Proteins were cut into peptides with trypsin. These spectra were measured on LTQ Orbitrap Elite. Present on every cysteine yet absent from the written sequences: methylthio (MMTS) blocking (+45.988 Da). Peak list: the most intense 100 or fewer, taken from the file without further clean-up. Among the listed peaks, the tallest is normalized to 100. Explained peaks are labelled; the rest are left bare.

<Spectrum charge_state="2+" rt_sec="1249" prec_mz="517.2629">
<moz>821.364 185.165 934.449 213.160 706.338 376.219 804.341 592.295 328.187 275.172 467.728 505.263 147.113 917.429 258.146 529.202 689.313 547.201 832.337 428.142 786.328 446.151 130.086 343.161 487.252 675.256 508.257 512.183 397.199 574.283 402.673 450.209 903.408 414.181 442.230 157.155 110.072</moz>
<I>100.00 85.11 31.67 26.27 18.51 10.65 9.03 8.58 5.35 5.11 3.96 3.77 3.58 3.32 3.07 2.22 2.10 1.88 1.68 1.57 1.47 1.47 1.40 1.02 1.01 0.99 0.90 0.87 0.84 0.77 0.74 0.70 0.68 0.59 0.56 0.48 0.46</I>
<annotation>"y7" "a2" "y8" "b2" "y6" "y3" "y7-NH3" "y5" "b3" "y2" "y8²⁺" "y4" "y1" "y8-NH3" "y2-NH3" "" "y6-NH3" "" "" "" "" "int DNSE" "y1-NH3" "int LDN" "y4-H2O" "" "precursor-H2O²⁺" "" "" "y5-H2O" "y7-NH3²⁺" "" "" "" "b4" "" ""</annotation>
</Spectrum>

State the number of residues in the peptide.
Peptide length = 9 residues.

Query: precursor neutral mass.
Neutral mass: 1032.511 Da; formula: (m/z − 1.00728) × 2.

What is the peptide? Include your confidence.
VLDNSETQK
Conf.: 0.99
Also possible: none in contention